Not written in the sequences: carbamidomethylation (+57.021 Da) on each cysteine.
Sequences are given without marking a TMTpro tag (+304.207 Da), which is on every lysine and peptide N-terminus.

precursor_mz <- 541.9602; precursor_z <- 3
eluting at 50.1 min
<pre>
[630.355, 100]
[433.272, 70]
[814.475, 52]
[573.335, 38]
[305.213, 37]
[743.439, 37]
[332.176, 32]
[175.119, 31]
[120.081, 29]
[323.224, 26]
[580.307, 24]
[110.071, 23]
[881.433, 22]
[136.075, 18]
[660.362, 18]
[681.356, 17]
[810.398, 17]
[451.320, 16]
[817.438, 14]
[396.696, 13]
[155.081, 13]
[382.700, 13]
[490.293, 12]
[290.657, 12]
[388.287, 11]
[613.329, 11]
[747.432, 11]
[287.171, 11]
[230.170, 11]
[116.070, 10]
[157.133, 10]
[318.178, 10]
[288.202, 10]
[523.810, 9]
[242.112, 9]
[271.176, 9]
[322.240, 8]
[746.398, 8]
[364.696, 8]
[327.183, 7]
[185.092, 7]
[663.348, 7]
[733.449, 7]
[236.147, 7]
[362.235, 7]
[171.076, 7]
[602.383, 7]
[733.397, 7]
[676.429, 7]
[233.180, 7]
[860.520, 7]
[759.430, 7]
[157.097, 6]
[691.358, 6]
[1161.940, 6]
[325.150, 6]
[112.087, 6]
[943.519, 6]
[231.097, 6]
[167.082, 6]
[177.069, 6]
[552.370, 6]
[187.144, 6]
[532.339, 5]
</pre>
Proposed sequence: QM(ox)TEAIGPSTIR (almost certain, 99%)
Calculated mass: 1622.8622 Da; Matched intensity: 58%; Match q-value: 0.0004; Protein's organism: Homo sapiens; Order taken from the database: P8-T10
Identified fragments: {"175.119": "y1 +R", "288.202": "y2 +I", "573.335": "y5 +PST", "287.171": "y5(2+)", "630.355": "y6 +G", "743.439": "y7 +I", "814.475": "y8 +A", "943.519": "y9 +E", "433.272": "b1 +Q", "580.307": "b2 +M(ox)", "681.356": "b3 +T", "810.398": "b4 +E", "881.433": "b5 +A", "271.176": "y2-NH3", "613.329": "y6-NH3", "663.348": "b3-H2O", "746.398": "b4-CH4SO", "817.438": "b5-CH4SO", "155.081": "GP internal", "157.097": "PS-CO internal", "167.082": "PS-H2O internal", "185.092": "PS internal", "231.097": "TE internal", "242.112": "GPS internal", "112.087": "Imm-R-NH3", "305.213": "whole tag"}

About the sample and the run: Sample from Homo sapiens. The sample was digested using trypsin. Instrument: Orbitrap Exploris 480; fragmentation: HCD.